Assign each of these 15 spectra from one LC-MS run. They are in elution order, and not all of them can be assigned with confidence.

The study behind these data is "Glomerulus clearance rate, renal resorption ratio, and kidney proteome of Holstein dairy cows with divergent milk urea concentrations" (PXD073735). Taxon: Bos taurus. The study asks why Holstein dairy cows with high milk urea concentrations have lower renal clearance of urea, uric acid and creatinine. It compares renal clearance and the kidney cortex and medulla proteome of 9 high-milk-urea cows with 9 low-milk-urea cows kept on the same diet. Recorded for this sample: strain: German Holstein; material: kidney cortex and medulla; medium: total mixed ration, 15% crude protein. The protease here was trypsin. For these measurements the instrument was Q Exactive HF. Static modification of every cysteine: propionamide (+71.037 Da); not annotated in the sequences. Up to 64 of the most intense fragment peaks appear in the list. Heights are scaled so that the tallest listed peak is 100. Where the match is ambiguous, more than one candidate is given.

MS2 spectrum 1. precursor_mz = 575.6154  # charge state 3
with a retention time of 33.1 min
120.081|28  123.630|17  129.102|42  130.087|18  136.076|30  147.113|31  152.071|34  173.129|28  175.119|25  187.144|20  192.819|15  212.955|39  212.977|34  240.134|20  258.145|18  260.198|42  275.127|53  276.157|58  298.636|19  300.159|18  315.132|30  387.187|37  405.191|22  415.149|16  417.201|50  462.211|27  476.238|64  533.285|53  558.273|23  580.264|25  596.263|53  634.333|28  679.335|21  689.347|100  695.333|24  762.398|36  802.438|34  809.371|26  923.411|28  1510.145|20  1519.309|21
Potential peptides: no reliable match

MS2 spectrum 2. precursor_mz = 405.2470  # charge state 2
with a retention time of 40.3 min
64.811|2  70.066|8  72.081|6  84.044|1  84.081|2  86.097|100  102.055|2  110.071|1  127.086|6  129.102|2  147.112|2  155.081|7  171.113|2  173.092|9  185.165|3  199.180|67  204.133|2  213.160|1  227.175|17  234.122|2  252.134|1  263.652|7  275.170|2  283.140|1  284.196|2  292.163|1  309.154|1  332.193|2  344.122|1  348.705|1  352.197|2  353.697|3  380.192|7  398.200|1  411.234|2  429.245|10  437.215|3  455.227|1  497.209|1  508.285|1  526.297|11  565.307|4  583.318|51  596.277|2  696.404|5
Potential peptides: {"LLGPPGAGK": "99%"}
Error: -1.5 ppm | Matched intensity: 87% | Taxon: Bos taurus | Order not fixed by the main ion series: none
Fragment matches: 86.097 Imm-L/I, 199.180 a2, 583.318 y7, 227.175 b2, 526.297 y6, 429.245 y5, 70.066 Imm-P, 263.652 y6²⁺, 155.081 int. GP, 380.192 int. PPGAG, 127.086 int. GP-CO, 696.404 y8, 129.102 y1-H2O, 284.196 b3, 332.193 y4, 147.112 y1, 275.170 y3, 204.133 y2, 84.081 Imm-K-NH3, 171.113 int. LG, 283.140 int. PGAG, 252.134 int. GPP, 348.705 y8²⁺, 309.154 int. GPPG, 292.163 y7²⁺

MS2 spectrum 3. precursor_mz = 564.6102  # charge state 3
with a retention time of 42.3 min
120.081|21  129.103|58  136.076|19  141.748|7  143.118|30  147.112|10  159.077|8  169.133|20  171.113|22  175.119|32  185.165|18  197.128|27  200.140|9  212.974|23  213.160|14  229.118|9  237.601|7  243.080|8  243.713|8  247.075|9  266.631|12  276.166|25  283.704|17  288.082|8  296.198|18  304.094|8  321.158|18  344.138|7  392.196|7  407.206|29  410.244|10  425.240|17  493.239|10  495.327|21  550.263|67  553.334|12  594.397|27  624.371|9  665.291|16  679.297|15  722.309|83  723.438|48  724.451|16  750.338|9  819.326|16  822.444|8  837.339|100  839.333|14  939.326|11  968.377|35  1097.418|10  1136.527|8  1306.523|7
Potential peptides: {"VLPMNTGVEAGETACK with an M+1 precursor": "90%"}
Matched intensity: 16% | Order not fixed by the main ion series: V1-L2, P3-N5, T6-E9, G11-E12
Fragment matches: 129.103 y1-H2O, 185.165 a2, 321.158 y2, 679.297 y6, 213.160 b2, 147.112 y1, 493.239 y4, 750.338 y7, 1136.527 y11, 392.196 y3

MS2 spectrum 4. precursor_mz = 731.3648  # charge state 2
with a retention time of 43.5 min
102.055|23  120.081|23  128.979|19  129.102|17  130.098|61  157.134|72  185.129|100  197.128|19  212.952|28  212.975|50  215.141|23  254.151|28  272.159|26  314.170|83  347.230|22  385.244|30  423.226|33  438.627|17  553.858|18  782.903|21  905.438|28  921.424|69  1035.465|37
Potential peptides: {"AIEINPDSAQP[Oxidation]YK": "35%"}
Fragment matches: 185.129 b2, 314.170 b3, 157.134 a2, 921.424 y8, 1035.465 y9, 423.226 y3, 102.055 Imm-E, 129.102 y1-H2O

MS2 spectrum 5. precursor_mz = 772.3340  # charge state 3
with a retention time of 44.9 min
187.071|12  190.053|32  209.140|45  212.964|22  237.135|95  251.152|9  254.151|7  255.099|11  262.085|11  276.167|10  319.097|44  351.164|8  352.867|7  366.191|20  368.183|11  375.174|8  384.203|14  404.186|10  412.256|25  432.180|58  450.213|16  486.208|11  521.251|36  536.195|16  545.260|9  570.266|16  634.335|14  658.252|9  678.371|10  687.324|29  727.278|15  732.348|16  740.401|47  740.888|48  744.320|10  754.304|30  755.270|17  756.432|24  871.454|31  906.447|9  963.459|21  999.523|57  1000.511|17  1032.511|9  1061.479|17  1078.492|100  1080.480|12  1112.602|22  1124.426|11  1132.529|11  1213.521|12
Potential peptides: {"EGICGSCAM[Oxidation]NIN[Deamidated]GGNTLACTR": "90%"}
Error: -0.4 ppm | Matched intensity: 19% | Taxon: Bos taurus | Order not fixed by the main ion series: E1-G2, I3-N10, N12-G13, G14-T16, T20-R21
Fragment matches: 1078.492 y10, 521.251 y4, 1061.479 y10-NH3, 450.213 y3, 634.335 y5, 187.071 b2, 1124.426 b10, 276.167 y2, 906.447 y8

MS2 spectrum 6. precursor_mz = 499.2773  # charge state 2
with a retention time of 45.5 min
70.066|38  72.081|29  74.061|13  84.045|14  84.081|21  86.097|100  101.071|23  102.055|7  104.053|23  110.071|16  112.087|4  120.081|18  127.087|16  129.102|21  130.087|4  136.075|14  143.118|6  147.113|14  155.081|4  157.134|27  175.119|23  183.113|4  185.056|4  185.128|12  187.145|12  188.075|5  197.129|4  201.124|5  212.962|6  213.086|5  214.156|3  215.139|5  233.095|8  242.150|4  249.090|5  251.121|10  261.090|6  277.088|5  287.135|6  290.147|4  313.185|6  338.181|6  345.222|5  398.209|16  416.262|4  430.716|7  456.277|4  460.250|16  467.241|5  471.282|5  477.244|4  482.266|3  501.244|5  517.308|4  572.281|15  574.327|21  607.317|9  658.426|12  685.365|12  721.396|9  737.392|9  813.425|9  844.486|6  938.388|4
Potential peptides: {"ALQLAYYR": "99%"}
Error: +0.8 ppm | Matched intensity: 36% | Order not fixed by the main ion series: A1-L2
Fragment matches: 86.097 Imm-L/I, 157.134 a2, 175.119 y1, 101.071 Imm-Q, 572.281 y4, 136.075 Imm-Y, 84.045 Imm-Q-NH3, 185.128 b2, 685.365 y5, 813.425 y6, 313.185 b3, 338.181 y2, 501.244 y3, 112.087 Imm-R-NH3

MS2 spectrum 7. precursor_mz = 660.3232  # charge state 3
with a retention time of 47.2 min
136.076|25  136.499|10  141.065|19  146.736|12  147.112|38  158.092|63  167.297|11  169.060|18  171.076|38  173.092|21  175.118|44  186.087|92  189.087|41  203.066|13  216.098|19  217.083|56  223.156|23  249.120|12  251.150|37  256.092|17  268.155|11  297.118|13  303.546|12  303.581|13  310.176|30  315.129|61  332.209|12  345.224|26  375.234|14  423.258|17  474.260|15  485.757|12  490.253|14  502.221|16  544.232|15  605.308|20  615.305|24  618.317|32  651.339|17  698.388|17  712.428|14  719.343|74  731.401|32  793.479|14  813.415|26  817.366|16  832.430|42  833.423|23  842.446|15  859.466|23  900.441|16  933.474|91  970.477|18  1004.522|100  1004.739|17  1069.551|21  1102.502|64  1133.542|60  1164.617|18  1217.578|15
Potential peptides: {"REDTLSDSSQQLQDSLR with an M+1 precursor": "99%"}
Matched intensity: 17% | Taxon: Bos taurus | Order not fixed by the main ion series: R1-T4, S6-D7, S8-Q10, S15-L16
Fragment matches: 158.092 y1-NH3, 175.118 y1, 731.401 y6, 618.317 y5, 615.305 b5, 859.466 y7, 970.477 y8-NH3, 817.366 b7, 502.221 b4, 375.234 y3, 490.253 y4

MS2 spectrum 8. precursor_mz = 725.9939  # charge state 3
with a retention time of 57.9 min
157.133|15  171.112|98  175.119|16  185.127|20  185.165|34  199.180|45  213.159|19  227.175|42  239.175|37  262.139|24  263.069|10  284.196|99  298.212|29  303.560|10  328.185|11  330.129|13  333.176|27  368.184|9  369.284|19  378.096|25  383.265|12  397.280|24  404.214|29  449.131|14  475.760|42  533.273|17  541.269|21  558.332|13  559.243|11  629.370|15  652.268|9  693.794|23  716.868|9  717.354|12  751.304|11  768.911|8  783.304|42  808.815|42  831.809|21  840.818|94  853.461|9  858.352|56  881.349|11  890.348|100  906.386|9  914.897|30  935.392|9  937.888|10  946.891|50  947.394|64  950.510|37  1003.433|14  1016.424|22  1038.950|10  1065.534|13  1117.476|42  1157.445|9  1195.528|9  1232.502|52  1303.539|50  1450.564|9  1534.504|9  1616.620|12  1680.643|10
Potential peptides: {"VAILVDDMADTCGTICHAAD": "80%"}
Fragment matches: 890.348 y16²⁺, 284.196 b3, 171.112 b2, 840.818 y15²⁺, 947.394 y17²⁺ iso1, 946.891 y17²⁺, 783.304 y14²⁺, 298.212 int. AIL, 397.280 b4, 831.809 y15-H2O²⁺, 369.284 a4, 1003.433 y18²⁺, 330.129 int. VDD, 328.185 int. LVD, 881.349 y16-H2O²⁺, 1038.950 y19²⁺, 937.888 y17-H2O²⁺, 1450.564 y13

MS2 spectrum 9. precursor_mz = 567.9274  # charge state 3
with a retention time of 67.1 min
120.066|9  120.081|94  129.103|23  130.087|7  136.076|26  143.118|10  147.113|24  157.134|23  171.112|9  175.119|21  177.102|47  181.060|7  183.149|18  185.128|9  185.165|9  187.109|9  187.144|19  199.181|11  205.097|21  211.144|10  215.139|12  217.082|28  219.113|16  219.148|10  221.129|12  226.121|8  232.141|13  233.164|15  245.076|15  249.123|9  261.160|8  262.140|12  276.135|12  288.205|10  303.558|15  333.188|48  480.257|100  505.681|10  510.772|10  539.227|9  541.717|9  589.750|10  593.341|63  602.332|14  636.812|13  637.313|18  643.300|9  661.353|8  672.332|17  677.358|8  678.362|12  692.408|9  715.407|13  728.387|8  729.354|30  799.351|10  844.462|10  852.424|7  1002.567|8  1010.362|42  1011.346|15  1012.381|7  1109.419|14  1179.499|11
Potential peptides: {"DENATLDGGDVLFTGR, carrying a sodium ion in place of a proton (+21.982 Da) at an undetermined site": "90%"}
Taxon: Bos taurus
Fragment matches: 480.257 y4, 120.081 Imm-F, 593.341 y5, 333.188 y3, 1010.362 b10, 729.354 y14²⁺, 217.082 a2, 175.119 y1, 187.144 int. TL-CO, 637.313 y12²⁺ iso1, 672.332 y13²⁺, 233.164 int. LF-CO, 245.076 b2, 636.812 y12²⁺, 232.141 y2, 221.129 int. FT-CO, 215.139 int. TL, 692.408 y6, 249.123 int. FT, 261.160 int. LF

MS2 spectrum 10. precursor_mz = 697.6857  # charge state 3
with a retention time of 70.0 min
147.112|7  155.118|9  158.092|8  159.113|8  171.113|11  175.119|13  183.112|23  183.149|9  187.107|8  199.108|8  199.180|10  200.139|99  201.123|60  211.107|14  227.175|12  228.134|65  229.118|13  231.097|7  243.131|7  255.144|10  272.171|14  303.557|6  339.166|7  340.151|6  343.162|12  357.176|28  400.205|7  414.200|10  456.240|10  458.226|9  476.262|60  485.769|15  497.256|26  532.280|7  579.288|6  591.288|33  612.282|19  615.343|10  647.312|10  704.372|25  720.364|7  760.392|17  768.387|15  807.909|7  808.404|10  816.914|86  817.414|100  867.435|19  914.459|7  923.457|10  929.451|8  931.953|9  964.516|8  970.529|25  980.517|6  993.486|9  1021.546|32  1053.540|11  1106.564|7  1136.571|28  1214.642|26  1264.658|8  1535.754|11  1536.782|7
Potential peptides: {"NLETPPCKN[Deamidated]GFLLDGFPR with an M+1 precursor": "90%"}
Matched intensity: 74% | Taxon: Bos taurus | Order not fixed by the main ion series: N1-L2, P6-C7, F11-L12, G15-F16
Fragment matches: 817.414 y14²⁺ iso1, 200.139 a2, 816.914 y14²⁺, 228.134 b2, 201.123 int. LD-CO, 476.262 y4, 591.288 y5, 1021.546 y9, 1136.571 y10, 357.176 b3, 497.256 int. PPCK, 704.372 y6, 867.435 y15²⁺, 612.282 int. PPCKN[Deamidated], 768.387 y13²⁺, 211.107 b2-NH3, 272.171 y2, 175.119 y1, 229.118 int. LD, 227.175 int. LL, 1535.754 y13, 171.113 int. TP-CO, 808.404 y14-NH3²⁺, 199.180 int. LL-CO, 255.144 y2-NH3, 931.953 y16²⁺, 458.226 b4, 158.092 y1-NH3, 964.516 y8, 1264.658 y11, 199.108 int. TP, 231.097 int. ET, 339.166 b3-H2O, 340.151 b3-NH3

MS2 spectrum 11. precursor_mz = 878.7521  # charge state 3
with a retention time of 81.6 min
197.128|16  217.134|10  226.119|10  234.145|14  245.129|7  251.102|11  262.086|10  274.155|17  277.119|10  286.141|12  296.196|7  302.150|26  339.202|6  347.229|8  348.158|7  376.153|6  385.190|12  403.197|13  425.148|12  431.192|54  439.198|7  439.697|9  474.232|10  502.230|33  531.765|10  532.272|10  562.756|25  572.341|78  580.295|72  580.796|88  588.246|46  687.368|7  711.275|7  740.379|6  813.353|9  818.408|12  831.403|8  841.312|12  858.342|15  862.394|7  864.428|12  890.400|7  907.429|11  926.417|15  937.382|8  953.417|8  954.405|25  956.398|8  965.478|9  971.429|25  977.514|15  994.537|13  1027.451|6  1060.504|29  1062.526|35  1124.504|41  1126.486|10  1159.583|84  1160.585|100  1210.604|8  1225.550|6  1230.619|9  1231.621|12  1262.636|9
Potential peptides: {"TPFGAYGGLLK[Acetyl]DFTPTDM[Oxidation]AEFAAR": "40%"}
Fragment matches: 1124.504 y10, 1060.504 y10-CH4SO, 562.756 y10²⁺, 926.417 y8, 977.514 b10, 403.197 b4, 864.428 b9, 385.190 b4-H2O, 474.232 b5, 1262.636 b12, 1225.550 y11, 1027.451 y9

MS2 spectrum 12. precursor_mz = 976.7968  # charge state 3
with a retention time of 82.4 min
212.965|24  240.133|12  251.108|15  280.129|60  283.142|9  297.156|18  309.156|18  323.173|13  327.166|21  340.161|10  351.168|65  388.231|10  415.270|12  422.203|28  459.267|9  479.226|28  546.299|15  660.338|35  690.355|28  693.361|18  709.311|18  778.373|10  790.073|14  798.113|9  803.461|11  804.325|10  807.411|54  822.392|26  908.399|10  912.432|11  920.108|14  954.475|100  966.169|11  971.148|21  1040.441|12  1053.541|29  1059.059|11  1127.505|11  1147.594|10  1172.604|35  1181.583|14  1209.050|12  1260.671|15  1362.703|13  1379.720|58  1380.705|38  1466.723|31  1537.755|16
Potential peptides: {"QAPAAGPGQMSFTFASPTQVFFNSANVR": "90%"}
Error: -11.6 ppm | Matched intensity: 66% | Taxon: Bos taurus | Order not fixed by the main ion series: Q1-P3, A4-Q9, M10-F14, P17-T18, N26-R28
Fragment matches: 954.475 y8, 351.168 b4-NH3, 280.129 b3-NH3, 1379.720 y12, 807.411 y7, 660.338 y6, 1466.723 y13, 1053.541 y9, 479.226 b6-NH3, 422.203 b5-NH3, 690.355 y12²⁺, 971.148 prec-NH3³⁺, 327.166 int. PTQ, 297.156 b3, 309.156 int. PTQ-H2O, 1537.755 y14, 546.299 y5, 1181.583 y10, 1362.703 y12-NH3, 240.133 int. APA, 388.231 y3, 778.373 b9, 340.161 int. GPGQ, 459.267 y4, 283.142 int. PGQ

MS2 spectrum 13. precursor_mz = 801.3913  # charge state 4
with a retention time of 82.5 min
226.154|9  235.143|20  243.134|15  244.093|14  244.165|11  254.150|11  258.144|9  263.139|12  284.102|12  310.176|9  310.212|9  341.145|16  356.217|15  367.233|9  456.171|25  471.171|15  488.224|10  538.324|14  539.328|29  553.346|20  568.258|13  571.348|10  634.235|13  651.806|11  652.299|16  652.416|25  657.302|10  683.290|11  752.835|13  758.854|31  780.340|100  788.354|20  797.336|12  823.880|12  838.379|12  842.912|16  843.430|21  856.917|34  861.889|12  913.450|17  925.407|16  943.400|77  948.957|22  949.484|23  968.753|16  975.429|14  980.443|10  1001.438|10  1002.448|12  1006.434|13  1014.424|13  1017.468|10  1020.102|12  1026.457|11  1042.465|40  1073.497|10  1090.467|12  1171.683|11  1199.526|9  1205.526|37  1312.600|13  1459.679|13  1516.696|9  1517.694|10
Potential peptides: {"DPQDPIM[Oxidation]KEEIFGPVLAVYVYPDEEYK with an M+2 precursor": "95%"}
Matched intensity: 58% | Taxon: Bos taurus | Order not fixed by the main ion series: D1-Q3, P5-E10, P14-V15, Y26-K27
Fragment matches: 780.340 y6, 943.400 y7, 1042.465 y8, 1205.526 y9, 856.917 b15²⁺, 758.854 b13²⁺, 456.171 b4, 948.957 b17²⁺, 235.143 int. VY-CO, 913.450 b16²⁺, 925.407 y7-H2O, 341.145 b3, 842.912 y14²⁺, 471.171 int. PDEE, 243.134 int. EI, 244.093 int. QD, 568.258 y4, 1312.600 b11, 1459.679 b12, 634.235 int. PDEEY, 263.139 int. VY, 254.150 int. GPV, 683.290 y5, 1517.694 b13 iso1, 1516.696 b13, 310.212 int. PVL, 1199.526 b10, 258.144 int. KE, 367.233 int. GPVL, 310.176 y2

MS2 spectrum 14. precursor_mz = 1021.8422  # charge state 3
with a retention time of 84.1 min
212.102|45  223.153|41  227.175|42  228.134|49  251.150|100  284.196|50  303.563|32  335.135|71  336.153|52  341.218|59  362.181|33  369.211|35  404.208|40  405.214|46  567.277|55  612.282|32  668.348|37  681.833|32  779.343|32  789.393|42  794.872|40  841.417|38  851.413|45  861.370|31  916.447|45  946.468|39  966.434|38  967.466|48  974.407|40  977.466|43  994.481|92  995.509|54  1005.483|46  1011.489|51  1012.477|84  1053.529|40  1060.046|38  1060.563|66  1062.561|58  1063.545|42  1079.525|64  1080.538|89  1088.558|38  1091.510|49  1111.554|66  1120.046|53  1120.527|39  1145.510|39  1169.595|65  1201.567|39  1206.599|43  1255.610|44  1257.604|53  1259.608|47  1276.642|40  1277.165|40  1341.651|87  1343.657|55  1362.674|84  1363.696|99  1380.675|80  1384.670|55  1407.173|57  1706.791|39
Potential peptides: {"HLEGLSEEAIMELNLPTGIPMVYELDK plus a sodium ion in place of a proton (+21.982 Da), site not determined": "40%"}
Fragment matches: 251.150 b2, 994.481 y8, 1362.674 y12, 1079.525 b10, 341.218 int. LNL, 1407.173 y25²⁺, 1257.604 y22²⁺, 851.413 b15²⁺, 977.466 y8-NH3, 223.153 a2, 794.872 b14²⁺, 966.434 b9, 369.211 int. LPTG, 362.181 b3-H2O

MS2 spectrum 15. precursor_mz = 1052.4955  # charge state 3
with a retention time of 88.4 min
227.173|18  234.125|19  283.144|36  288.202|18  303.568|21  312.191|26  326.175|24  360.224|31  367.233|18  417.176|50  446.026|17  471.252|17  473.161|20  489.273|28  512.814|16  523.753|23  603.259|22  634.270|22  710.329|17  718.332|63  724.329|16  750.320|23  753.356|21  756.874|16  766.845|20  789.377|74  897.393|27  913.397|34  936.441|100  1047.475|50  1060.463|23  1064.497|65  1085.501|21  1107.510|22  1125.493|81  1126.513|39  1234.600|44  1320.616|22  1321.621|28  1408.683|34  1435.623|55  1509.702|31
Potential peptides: {"YFPGFDWFFLDPITSSGIQFANDENVK with an M+1 precursor": "99%"}
Matched intensity: 66% | Taxon: Bos taurus | Order not fixed by the main ion series: Y1-W7, F9-L10, P12-I13, G17-I18, N22-D23, N25-K27
Fragment matches: 936.441 y8, 789.377 y7, 1064.497 y9, 718.332 y6, 1435.623 b11, 1047.475 y9-NH3, 417.176 int. PGFD, 1234.600 y11, 283.144 a2, 913.397 b7, 1408.683 y13, 1509.702 y14, 360.224 y3, 489.273 y4, 1321.621 y12, 312.191 int. PIT, 750.320 int. PGFDWF, 1060.463 b8, 523.753 y9-H2O²⁺, 1320.616 b10, 603.259 int. PGFDW, 473.161 int. NDEN, 471.252 y4-H2O